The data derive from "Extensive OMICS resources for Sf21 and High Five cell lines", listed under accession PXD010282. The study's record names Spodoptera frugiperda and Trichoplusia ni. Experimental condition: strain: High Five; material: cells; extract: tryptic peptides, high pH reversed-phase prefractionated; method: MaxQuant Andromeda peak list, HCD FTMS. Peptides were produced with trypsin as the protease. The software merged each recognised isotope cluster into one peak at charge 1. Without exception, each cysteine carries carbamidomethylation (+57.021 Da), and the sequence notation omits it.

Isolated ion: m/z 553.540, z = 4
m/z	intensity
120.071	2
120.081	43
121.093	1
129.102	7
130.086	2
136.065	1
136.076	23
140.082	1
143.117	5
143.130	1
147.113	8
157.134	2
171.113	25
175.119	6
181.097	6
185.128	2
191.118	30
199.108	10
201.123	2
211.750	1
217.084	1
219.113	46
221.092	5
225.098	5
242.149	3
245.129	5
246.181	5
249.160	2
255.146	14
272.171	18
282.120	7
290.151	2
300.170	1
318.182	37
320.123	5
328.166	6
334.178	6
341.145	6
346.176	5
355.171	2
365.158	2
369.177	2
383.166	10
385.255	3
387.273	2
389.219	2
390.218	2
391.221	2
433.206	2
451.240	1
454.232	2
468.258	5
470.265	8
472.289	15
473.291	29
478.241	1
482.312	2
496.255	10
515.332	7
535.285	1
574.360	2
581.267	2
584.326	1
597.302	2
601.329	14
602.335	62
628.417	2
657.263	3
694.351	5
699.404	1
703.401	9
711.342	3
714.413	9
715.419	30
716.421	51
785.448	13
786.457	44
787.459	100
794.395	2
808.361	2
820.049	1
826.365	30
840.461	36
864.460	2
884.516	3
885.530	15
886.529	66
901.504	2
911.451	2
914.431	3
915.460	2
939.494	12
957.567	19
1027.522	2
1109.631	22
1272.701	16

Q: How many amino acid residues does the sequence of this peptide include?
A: 21 residues long.

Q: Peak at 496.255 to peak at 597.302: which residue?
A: A difference of 101.047 is observed; it matches threonine (T), residue mass 101.048.

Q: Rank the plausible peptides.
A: TGSHITGGDLYGLVHENTLVK (confidence 99%)

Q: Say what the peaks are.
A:
m/z 840.461: y7
m/z 826.365: b9
m/z 136.076: Imm-Y
m/z 1109.631: y10
m/z 1272.701: y11
m/z 383.166: b4
m/z 496.255: b5
m/z 703.401: y6
m/z 147.113: y1
m/z 470.265: y8++
m/z 129.102: y1-H2O
m/z 468.258: a5
m/z 246.181: y2
m/z 711.342: b8
m/z 130.086: y1-NH3
m/z 365.158: b4-H2O
m/z 597.302: b6
m/z 355.171: a4
m/z 290.151: b6-H2O++
m/z 808.361: b9-H2O
m/z 574.360: y5
m/z 478.241: b5-H2O

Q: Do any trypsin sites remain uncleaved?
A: Count: 0.

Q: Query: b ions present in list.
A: b4, b5, b6, b8 and b9.

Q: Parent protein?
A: H(+)-transporting two-sector ATPase (LOC113496116, A0A7E5VRS4, Trichoplusia ni), residues 143 to 163.